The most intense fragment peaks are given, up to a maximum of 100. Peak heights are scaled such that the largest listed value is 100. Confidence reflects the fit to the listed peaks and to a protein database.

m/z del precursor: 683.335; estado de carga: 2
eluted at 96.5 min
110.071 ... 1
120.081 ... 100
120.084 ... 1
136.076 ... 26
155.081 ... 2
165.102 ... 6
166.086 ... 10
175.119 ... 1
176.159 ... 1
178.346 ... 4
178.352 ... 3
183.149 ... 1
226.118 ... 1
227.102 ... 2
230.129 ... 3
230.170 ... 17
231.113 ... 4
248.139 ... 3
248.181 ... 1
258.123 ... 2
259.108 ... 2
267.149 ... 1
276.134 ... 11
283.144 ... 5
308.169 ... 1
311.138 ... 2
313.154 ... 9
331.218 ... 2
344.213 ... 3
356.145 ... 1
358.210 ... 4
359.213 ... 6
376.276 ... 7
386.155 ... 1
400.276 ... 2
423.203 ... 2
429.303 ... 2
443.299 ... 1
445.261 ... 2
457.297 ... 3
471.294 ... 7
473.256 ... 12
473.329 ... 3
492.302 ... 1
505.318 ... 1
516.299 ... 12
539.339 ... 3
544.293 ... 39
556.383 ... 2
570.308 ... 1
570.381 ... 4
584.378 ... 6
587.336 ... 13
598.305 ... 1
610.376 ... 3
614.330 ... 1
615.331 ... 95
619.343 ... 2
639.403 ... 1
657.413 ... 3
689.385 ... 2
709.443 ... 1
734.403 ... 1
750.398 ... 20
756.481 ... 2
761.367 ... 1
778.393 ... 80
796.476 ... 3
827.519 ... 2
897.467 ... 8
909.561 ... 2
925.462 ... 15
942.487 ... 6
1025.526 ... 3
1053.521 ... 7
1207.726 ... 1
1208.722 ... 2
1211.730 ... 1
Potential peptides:
  (+229.16)-ENAAYFQFF - 0.99
Modified residues: a TMT 6/10/11-plex tag on the N-terminus | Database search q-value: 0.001 | Observed mass: 1364.655 Da | Residues the ladder does not order: none
Ions assigned:
mz,ion
120.081,Imm-F
615.331,b4
778.393,b5
544.293,b3
136.076,Imm-Y
750.398,a5
230.170,tag ion
925.462,b6
587.336,a4
473.256,b2
516.299,a3
276.134,int FQ
166.086,y1
313.154,y2
897.467,a6
1053.521,b7
359.213,b1
283.144,int YF-CO
248.139,int FQ-CO
1025.526,a7
423.203,y3-H2O
331.218,a1
445.261,a2
311.138,int YF
761.367,b5-NH3
598.305,b4-NH3

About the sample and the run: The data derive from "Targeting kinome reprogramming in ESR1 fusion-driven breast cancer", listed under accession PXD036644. Organisms in this study: Homo sapiens and Mus musculus. Sample conditions: material: patient-derived xenograft tumor; clinical group: ER-positive breast cancer; fraction: 05. Enzymatic digestion was performed using trypsin. Measured on LTQ Orbitrap (HCD).